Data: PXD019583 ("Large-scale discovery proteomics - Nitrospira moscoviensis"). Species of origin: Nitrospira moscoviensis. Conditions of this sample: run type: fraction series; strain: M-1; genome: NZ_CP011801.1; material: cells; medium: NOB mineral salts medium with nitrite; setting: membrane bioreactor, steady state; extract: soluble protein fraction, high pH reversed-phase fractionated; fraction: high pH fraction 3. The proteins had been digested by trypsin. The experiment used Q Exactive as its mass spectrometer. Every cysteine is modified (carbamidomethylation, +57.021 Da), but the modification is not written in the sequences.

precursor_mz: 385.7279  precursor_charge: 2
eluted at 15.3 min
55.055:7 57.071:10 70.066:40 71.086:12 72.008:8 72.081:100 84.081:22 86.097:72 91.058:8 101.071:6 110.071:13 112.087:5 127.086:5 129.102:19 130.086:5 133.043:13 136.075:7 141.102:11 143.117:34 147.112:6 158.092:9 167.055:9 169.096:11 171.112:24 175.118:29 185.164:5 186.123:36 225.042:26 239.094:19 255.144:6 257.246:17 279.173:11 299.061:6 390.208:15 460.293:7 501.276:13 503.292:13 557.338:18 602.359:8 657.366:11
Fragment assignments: 175.118 is y1 +R | 501.276 is y4 +TQP | 657.366 is y6 +GV | 171.112 is b2 +LG | 158.092 is y1-17 | 255.144 is y2-17 | 143.117 is a2 | 70.066 is imm P | 72.081 is imm V | 86.097 is imm L/I | 101.071 is imm Q | 112.087 is imm R-17
Candidate peptides: {"LGVTQPR": "fairly high"}
Monoisotopic mass: 769.4446 Da
Precursor mass error: -4.4 ppm
Share of listed intensity explained: 50%
Bonds covered: 4 of 6
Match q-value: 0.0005
Measured neutral mass: 769.441 Da